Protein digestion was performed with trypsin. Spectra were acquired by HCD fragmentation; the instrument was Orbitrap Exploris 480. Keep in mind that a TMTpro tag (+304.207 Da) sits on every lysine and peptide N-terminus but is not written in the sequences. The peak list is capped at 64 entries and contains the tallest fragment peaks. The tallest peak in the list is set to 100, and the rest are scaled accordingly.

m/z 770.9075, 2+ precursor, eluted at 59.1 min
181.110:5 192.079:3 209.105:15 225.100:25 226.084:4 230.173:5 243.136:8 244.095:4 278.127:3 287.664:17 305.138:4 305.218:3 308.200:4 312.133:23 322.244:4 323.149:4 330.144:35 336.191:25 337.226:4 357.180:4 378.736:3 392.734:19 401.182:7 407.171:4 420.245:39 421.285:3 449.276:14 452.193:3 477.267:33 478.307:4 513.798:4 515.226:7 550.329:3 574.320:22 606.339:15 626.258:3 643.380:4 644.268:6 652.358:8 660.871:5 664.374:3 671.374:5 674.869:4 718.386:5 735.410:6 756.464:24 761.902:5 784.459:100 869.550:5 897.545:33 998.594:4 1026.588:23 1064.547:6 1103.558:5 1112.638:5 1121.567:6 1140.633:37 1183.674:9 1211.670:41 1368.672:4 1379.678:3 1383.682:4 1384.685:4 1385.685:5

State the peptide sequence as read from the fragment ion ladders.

The precursor m/z of 770.9075 at charge 2+ translates to a neutral mass of 1539.800 Da.

y ions in order from the C-terminus, measured from water plus a proton (19.018):
y? 330.144: +311.126 = a gap, not read here
y? 401.182: +71.038 = A
y? 515.226: +114.044 = N
y? 644.268: +129.042 = E
y? 1064.547: +420.279 = a gap, not read here
y? 1121.567: +57.020 = G
Going from the last y ion to the whole peptide (MH+): 419.24 = D with the terminal +304.21

b ions read from the N-terminal end; the starting point is a proton (1.007):
b1 420.245: +419.238 = D with the terminal +304.21
b2 477.267: +57.022 = G
b3 574.320: +97.053 = P
b4 671.374: +97.054 = P
b5 784.459: +113.085 = L/I
b6 897.545: +113.086 = L/I
b7 1026.588: +129.043 = E
b8 1140.633: +114.045 = N
b9 1211.670: +71.037 = A
What remains between the final b ion and the whole peptide (MH+, less water)? 311.13 = a gap, not read here

So far the sequence reads DGPPLLENA{311.126}, with masses in place of the unread parts. Mass does not tell L from I, so L stands for either.

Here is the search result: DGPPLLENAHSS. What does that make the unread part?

Gap 311.126 -> HSS (311.123)
Peptide mass: 1539.785 Da (calculated).

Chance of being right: 0.99
What each peak is:
181.110 int(AH-CO)
209.105 int(AH)
225.100 int(HS)
226.084 int(EN-H2O)
243.136 int(LE)
244.095 int(EN)
305.218 tag ion
308.200 int(PPL)
312.133 y3-H2O
323.149 int(NAH)
330.144 y3
357.180 int(LEN)
401.182 y4
420.245 b1
421.285 int(PPLL)
449.276 a2
452.193 int(ENAH)
477.267 b2
515.226 y5
550.329 int(PPLLE)
574.320 b3
626.258 y6-H2O
643.380 a4
644.268 y6
664.374 int(PPLLEN)
671.374 b4
674.869 b10++
718.386 b11++
756.464 a5
761.902 p-H2O++
784.459 b5
869.550 a6
897.545 b6
998.594 a7
1026.588 b7
1064.547 y10
1103.558 y11-H2O
1112.638 a8
1121.567 y11
1140.633 b8
1183.674 a9
1211.670 b9